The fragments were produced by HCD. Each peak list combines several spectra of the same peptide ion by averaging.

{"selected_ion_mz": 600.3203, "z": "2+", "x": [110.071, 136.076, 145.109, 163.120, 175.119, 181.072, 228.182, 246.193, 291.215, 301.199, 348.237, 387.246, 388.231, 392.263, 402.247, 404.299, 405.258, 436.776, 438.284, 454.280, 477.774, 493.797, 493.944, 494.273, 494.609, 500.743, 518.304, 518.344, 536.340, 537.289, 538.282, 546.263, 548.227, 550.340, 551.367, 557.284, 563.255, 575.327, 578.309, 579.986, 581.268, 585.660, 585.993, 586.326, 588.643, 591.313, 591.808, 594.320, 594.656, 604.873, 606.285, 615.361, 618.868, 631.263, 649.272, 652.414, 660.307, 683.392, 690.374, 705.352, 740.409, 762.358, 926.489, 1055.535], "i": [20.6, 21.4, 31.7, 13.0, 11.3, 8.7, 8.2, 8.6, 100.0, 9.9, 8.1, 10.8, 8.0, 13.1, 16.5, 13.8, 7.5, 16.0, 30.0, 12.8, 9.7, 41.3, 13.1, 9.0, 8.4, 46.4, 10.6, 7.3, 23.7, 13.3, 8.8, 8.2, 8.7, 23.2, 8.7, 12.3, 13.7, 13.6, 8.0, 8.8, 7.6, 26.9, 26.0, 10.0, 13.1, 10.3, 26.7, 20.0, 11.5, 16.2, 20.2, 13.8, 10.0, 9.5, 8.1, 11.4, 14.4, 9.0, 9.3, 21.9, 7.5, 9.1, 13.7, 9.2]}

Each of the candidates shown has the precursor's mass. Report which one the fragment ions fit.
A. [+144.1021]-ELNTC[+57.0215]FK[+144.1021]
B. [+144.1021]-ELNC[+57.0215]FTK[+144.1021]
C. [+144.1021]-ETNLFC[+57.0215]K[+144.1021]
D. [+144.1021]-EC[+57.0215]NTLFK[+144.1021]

The answer is D.

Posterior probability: 99%
Interpreted peaks: 291.215 is y1 | 438.284 is y2 | 551.367 is y3 | 652.414 is y4 | 926.489 is y6 | 548.227 is b3 | 649.272 is b4 | 762.358 is b5 | 631.263 is b4-18 | 591.313 is precursor-18^2 | 591.808 is precursor-17^2 | 145.109 is intact tag